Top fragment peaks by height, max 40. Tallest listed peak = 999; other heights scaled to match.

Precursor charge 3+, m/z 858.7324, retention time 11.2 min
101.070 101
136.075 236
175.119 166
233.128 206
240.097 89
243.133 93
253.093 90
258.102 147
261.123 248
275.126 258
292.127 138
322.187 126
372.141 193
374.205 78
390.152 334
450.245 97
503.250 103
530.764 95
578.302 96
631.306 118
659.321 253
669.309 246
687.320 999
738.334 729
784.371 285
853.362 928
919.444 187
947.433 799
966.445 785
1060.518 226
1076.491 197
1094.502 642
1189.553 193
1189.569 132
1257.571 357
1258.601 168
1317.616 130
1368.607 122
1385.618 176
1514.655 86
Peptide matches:
1. HHDPSLPYLEQYQIDC(cam)QQFR, very strong
PTMs: carbamidomethylation on C16
Formula: C114H164N32O35S
Calculated monoisotopic mass: 2573.1758 Da
Mass error: -0.1 ppm
Matched intensity: 94%
Backbone bonds with an ion: 16 of 19
Observed mass: 2573.175 Da
Fragment ions:
imm Q	101.070
imm Y	136.075
y1	175.119
internal-PY-28	233.128
internal-LE	243.133
internal-HD	253.093
internal-PY	261.123
b2	275.126
internal-QY	292.127
y2	322.187
b3-18	372.141
internal-LPY	374.205
b3	390.152
y3	450.245
internal-PYLE	503.250
b9^2	530.764
y4	578.302
internal-PYLEQ	631.306
b11^2	659.321
b6-18	669.309
b6	687.320
y5	738.334
b7	784.371
y6	853.362
a8	919.444
b8	947.433
y7	966.445
b9	1060.518
y8-18	1076.491
y8	1094.502
b10	1189.569
y9	1257.571
b11	1317.616
y10-17	1368.607
y10	1385.618
y11	1514.655

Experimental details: Sample details: material: cells. Proteins were subjected to digestion with trypsin. Instrument used: Orbitrap Fusion Lumos.